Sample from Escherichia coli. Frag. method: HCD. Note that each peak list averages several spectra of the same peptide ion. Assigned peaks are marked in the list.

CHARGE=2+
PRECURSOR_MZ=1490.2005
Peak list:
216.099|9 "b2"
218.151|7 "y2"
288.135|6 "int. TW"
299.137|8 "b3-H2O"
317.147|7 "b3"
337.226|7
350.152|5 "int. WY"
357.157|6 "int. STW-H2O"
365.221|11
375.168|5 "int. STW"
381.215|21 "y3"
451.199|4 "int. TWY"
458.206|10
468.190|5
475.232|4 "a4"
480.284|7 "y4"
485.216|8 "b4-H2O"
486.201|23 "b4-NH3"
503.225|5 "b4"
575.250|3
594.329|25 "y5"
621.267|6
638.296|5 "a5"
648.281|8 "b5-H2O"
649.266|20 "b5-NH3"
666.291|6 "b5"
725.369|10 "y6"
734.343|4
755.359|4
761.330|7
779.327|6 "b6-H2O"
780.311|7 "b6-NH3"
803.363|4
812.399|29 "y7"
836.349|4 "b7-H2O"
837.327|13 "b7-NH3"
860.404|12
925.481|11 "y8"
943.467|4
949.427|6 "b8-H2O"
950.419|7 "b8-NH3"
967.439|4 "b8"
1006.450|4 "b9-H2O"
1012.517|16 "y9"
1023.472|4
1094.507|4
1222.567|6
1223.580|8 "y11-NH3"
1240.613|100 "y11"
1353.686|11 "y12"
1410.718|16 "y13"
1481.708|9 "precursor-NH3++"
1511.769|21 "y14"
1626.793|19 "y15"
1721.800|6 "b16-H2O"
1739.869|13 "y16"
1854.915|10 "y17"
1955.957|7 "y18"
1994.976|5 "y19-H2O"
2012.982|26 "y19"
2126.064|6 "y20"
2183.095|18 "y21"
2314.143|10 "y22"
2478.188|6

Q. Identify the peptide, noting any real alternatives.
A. {"QSTWYMGLGTDIDTGLPMSLSMNVYAK": "confident, 99%"}

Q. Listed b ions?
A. b2, b3, b4, b5 and b8.

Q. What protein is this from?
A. Nucleoside-specific channel-forming protein Tsx (tsx, P0A927), residues 142 to 168.